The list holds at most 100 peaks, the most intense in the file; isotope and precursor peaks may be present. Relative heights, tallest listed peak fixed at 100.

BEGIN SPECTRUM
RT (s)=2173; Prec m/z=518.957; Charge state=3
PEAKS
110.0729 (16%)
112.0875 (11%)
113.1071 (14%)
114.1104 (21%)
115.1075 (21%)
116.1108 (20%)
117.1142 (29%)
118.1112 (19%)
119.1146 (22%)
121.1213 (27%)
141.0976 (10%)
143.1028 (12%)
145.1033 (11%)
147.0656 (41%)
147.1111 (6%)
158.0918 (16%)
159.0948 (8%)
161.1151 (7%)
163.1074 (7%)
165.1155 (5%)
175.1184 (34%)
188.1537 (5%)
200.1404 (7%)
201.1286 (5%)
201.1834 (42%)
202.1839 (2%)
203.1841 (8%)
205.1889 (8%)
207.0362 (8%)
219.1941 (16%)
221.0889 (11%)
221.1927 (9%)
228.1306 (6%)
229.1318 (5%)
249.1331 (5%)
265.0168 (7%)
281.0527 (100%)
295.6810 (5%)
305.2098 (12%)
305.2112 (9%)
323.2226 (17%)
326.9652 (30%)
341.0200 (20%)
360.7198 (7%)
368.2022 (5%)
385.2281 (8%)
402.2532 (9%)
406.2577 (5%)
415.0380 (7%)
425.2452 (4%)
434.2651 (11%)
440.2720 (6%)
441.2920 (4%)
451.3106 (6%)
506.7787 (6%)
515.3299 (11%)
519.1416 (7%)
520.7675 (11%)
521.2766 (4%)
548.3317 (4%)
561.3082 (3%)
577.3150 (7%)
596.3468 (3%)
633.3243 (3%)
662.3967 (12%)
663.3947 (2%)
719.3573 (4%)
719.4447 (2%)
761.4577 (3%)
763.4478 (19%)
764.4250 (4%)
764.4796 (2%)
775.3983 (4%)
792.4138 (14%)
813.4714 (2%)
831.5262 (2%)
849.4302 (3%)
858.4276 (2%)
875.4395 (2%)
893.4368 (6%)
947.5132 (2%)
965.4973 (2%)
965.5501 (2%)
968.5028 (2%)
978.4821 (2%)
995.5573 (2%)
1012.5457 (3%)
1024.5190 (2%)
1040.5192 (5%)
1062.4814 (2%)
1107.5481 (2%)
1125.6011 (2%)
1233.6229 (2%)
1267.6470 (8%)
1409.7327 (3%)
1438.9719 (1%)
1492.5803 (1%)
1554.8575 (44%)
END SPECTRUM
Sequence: [iTRAQ8plex]-ERSDTFINLR
How sure: 99%
Modifications: an iTRAQ 8-plex tag on the N-terminus
Intensity explained: 41%
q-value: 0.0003
Protein match: Calpain-2 catalytic subunit (CAPN2, P17655)
Observed mass: 1553.849 Da
Stretches of unproven order: S3-D4
Fragment annotation: 175.1184 y1 | 402.2532 y3 | 515.3299 y4 | 662.3967 y5 | 763.4478 y6 | 965.4973 y8 | 561.3082 y9^2 | 295.6810 b2^2 | 792.4138 b4 | 1040.5192 b6 | 520.7675 b6^2 | 577.3150 b7^2 | 1267.6470 b8 | 158.0918 y1-NH3 | 947.5132 y8-H2O | 775.3983 b4-NH3 | 875.4395 b5-H2O | 406.2577 a1 | 1554.8575 precursor | 112.0875 Imm-R-NH3 | 305.2112 intact tag | 113.1071 reporter | 114.1104 reporter | 115.1075 reporter | 116.1108 reporter | 117.1142 reporter | 118.1112 reporter | 119.1146 reporter | 121.1213 reporter | 663.3947 y5 iso1

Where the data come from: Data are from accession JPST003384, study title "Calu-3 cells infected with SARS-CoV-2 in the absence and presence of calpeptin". The sample was sourced from Homo sapiens. Conditions of this sample: strain: Calu-3; material: cells. The protein sample was treated with trypsin for digestion. Spectra from TripleTOF 5600.